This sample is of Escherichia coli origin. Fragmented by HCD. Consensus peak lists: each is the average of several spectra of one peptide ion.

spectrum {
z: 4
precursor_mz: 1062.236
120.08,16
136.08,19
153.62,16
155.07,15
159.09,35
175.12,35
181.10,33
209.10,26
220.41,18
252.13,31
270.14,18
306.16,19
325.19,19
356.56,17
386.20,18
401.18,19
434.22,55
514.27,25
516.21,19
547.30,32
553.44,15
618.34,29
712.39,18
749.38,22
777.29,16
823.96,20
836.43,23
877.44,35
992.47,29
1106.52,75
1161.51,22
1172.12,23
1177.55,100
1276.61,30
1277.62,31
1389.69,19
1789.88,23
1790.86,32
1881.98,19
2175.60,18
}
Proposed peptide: EGDWSAMSGFQQTM[+15.9949]QMLNEGIVPTAMLVANDQMALGAMR (very weak, 35%); else EGDWSAMSGFQQTMQM[+15.9949]LNEGIVPTAMLVANDQMALGAMR (very weak, 35%); else EGDWSAM[+15.9949]SGFQQTMQMLNEGIVPTAMLVANDQMALGAMR (very weak, 15%)
Taxon: Escherichia coli
Annotated peaks (top candidate):
120.08	immonium F
159.09	immonium W
175.12	y1
209.10	y4-NH3^2
252.13	int(PTA-H2O)
270.14	int(PTA)
306.16	y2
401.18	int(PTAM)
434.22	y4
514.27	int(PTAML)
547.30	y5
618.34	y6
749.38	y7
777.29	b7
877.44	y8
992.47	y9
1106.52	y10
1177.55	y11
1276.61	y12
1277.62	y12+i
1389.69	y13
1789.88	y17
1790.86	y17+i